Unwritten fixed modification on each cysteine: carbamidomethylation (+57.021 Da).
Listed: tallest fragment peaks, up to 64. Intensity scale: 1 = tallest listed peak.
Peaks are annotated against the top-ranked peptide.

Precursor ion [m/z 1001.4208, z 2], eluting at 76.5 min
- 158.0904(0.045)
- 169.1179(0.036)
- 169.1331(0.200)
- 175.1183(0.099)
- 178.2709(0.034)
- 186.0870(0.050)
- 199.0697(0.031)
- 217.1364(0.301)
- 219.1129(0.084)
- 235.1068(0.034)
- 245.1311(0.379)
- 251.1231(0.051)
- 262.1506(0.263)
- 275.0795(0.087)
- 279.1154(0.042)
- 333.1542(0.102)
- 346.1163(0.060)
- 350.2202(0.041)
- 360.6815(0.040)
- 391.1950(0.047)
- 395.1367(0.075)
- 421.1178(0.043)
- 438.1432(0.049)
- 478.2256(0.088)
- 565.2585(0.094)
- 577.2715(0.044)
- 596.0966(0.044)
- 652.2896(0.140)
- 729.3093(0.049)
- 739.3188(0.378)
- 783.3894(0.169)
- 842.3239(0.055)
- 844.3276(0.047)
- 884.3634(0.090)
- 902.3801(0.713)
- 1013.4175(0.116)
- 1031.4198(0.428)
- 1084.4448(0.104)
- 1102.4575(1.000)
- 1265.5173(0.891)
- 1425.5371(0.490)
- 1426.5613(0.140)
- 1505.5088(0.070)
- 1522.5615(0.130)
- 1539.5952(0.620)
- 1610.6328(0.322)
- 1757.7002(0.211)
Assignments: 1102.4575 is y10 | 1265.5173 is y11 | 902.3801 is y8 | 1539.5952 is y13 | 1425.5371 is y12 | 1031.4198 is y9 | 245.1311 is b2 | 739.3188 is y7 | 1610.6328 is y14 | 217.1364 is a2 | 262.1506 is y2 | 1757.7002 is y15 | 652.2896 is y6 | 1522.5615 is y13-NH3 | 1013.4175 is y9-H2O | 1084.4448 is y10-H2O | 333.1542 is int. FAN | 175.1183 is y1 | 565.2585 is y5 | 884.3634 is y8-H2O | 478.2256 is y4 | 275.0795 is int. NC | 219.1129 is int. FA | 395.1367 is int. CYA | 346.1163 is int. ANC | 186.0870 is int. AN | 438.1432 is int. NCY | 391.1950 is y3 | 158.0904 is y1-NH3 | 577.2715 is b5 | 279.1154 is int. MF | 235.1068 is int. YA
Proposed peptide: LMFANCYAEYSSSSESR (very high)
Theoretical neutral mass: 2000.8244 Da
Measured neutral mass: 2000.827 Da
Stretches of unproven order: L1-M2

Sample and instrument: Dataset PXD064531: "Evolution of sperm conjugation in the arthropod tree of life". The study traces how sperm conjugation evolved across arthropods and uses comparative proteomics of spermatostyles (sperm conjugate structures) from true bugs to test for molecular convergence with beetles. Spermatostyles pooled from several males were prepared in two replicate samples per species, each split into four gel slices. Recorded for this sample: organism: Cuerna striata; material: spermatostyles (pooled from several males); extract: SDS-PAGE gel slice, in-gel tryptic digest; fraction: gel slice 3. Cleaved with trypsin. The mass spectrometer used for acquisition was Orbitrap Fusion Lumos.